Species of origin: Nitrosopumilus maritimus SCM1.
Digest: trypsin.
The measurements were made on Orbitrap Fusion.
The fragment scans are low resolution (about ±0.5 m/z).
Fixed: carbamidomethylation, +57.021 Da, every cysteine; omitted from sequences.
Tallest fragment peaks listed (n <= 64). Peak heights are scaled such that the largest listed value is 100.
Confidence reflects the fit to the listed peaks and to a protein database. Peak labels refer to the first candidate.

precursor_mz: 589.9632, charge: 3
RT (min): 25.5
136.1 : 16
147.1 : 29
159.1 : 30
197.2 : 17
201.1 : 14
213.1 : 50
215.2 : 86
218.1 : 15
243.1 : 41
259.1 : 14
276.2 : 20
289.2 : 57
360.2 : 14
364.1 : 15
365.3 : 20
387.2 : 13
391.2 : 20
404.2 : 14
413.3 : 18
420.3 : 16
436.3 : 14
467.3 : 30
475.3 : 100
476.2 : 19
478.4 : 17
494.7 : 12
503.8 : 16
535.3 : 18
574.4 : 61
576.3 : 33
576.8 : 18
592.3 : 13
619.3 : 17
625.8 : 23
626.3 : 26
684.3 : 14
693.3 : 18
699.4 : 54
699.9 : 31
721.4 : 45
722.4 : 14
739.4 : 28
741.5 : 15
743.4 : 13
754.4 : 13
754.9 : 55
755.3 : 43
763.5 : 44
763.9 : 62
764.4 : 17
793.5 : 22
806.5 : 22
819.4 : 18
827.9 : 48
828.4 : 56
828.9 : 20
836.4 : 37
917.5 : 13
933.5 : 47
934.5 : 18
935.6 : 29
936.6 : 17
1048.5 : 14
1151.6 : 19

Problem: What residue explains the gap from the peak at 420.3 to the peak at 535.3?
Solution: The interval measures 115.0 and matches aspartate (D), residue mass 115.0.

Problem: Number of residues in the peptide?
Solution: 14 residues.

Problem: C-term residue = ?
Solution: K = lysine.

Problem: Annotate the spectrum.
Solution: 136.1 is immonium Y | 147.1 is y1 | 159.1 is immonium W | 215.2 is a2 | 243.1 is b2 | 420.3 is y3 | 494.7 is y8++ | 535.3 is y4 | 576.3 is y9++ | 625.8 is y10++ | 699.4 is y11++ | 763.5 is y12++ | 827.9 is y13++ | 917.5 is y7 | 1151.6 is y9

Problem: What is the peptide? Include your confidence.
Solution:
- IEQFVYARPEDSWK (0.99)

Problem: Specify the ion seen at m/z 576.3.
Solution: You are looking at y9++ at m/z 576.3, which corresponds to the last 9 residues (YARPEDSWK), charge 2+.

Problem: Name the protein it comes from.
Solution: Serine--tRNA ligase (serS, A9A4V3), residues 282 to 295.

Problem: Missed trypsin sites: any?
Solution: Missed cleavages: none.

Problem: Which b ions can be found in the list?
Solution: b2.